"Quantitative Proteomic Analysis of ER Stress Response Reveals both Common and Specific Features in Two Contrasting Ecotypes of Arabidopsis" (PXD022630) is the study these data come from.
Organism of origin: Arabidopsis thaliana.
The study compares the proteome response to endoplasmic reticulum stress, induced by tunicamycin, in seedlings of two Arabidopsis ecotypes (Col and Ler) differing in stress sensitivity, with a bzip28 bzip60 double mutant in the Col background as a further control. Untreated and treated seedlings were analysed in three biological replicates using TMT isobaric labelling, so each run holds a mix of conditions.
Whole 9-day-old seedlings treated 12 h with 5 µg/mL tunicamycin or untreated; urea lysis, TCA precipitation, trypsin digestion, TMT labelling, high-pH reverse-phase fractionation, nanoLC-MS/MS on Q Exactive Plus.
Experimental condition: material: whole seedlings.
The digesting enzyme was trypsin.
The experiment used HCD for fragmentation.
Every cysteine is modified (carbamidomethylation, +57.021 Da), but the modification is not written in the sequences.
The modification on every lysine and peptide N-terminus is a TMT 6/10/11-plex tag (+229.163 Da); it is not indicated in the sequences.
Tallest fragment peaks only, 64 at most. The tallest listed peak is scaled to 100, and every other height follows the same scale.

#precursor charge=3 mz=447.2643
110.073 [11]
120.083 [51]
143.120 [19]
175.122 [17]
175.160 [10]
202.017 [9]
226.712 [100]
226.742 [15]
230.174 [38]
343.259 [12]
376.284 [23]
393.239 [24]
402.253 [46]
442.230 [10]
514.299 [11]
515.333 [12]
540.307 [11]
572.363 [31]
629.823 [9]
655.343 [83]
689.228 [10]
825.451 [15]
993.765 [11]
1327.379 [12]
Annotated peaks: 175.122 y1 +R; 402.253 y3 +LN; 515.333 y4 +I; 572.363 y5 +G; 393.239 b1 +Y; 540.307 b2 +F; 655.343 b3 +D; 825.451 b5 +LG; 120.083 imm. F; 230.174 cleaved tag
Best match: YFDLGILNR [firm]
Mods: only the fixed ones | Cleavages seen: 7 of 8 | Observed mass: 1338.771 Da | Stretches of unproven order: L7-N8